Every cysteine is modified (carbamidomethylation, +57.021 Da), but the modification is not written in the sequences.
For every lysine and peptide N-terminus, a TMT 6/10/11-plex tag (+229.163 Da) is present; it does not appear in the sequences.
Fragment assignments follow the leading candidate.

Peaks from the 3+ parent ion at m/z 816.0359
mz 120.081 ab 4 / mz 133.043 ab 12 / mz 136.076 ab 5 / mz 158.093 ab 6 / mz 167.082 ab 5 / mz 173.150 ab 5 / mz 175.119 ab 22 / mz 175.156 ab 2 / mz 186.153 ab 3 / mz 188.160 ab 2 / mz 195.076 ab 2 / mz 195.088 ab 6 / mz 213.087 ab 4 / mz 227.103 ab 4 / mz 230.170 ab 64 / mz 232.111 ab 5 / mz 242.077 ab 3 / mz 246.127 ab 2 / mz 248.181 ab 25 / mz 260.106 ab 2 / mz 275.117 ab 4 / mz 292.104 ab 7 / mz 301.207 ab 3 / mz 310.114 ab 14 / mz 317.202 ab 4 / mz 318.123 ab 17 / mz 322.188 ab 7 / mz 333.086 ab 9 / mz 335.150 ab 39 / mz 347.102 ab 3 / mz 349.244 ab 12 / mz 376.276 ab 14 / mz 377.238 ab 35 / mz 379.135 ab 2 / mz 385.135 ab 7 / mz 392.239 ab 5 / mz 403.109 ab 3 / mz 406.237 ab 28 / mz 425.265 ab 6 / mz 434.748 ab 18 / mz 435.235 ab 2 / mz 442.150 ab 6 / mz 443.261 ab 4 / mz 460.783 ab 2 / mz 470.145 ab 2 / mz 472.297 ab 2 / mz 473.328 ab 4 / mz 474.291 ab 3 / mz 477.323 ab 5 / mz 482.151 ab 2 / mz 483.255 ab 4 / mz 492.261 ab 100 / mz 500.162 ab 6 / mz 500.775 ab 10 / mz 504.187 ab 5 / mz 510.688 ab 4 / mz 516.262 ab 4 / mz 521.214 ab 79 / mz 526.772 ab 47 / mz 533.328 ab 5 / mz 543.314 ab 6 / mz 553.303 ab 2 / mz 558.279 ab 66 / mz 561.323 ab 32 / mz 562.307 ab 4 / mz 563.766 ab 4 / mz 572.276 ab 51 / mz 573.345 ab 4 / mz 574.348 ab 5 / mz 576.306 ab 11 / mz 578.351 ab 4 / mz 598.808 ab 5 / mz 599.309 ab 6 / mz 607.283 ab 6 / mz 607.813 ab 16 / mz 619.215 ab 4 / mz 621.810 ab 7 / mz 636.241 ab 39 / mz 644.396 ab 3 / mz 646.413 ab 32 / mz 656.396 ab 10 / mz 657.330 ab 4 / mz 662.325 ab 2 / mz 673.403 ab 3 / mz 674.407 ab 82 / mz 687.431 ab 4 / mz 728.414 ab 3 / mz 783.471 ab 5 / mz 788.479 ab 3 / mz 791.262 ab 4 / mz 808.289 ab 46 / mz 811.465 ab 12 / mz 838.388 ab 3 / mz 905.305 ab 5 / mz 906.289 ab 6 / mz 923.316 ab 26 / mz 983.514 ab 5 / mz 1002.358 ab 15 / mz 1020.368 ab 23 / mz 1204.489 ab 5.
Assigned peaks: 175.119 = y1+ +R | 335.150 = y2+ +C | 521.214 = y4+ +GE | 636.241 = y5+ +D | 808.289 = y7+ +GD | 923.316 = y8+ +N(+0.98) | 1020.368 = y9+ +P | 510.688 = y9++ | 1204.489 = y11+ +AL | 377.238 = b1+ +F | 474.291 = b2+ +P | 561.323 = b3+ +S | 674.407 = b4+ +L | 811.465 = b5+ +H | 406.237 = b5++ | 434.748 = b6++ +G | 983.514 = b7+ +D | 492.261 = b7++ | 572.276 = b8++ +C | 621.810 = b9++ +V | 657.330 = b10++ +A | 158.093 = y1-NH3+ | 318.123 = y2-NH3+ | 504.187 = y4-NH3+ | 619.215 = y5-NH3+ | 310.114 = y5-NH3++ | 791.262 = y7-NH3+ | 905.305 = y8-H2O+ | 906.289 = y8-NH3+ | 1002.358 = y9-H2O+ | 543.314 = b3-H2O+ | 656.396 = b4-H2O+ | 483.255 = b7-H2O++ | 349.244 = a1+ | 533.328 = a3+ | 646.413 = a4+ | 783.471 = a5+ | 195.088 = int. HG | 213.087 = int. PN(+0.98) | 232.111 = int. CV-CO | 260.106 = int. CV | 333.086 = int. GDC | 347.102 = int. GEC | 385.135 = int. PN(+0.98)GD | 403.109 = int. N(+0.98)GDD | 435.235 = int. PSLH | 470.145 = int. HGDC | 500.162 = int. PN(+0.98)GDD | 607.283 = int. PSLHGD | 120.081 = imm F | 133.043 = imm C(cam) | 230.170 = whole tag
Proposed sequence: FPSLHGDCVALPN(+0.98)GDDGECR, 99%
Error: -1.4 ppm | Backbone bonds with an ion: 17 of 19 | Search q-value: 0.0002 | Source protein: Kininogen-1 (Kng1, O08677) | Residues: 210-229 | Taxon: Mus musculus | Observed mass: 2445.086 Da | Order not shown by the fragments: G14-D15, G17-E18

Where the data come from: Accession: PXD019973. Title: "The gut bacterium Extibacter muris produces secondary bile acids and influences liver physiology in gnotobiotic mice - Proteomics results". organism=Mus musculus. enzyme=trypsin. Note that the instrument was Q Exactive HF.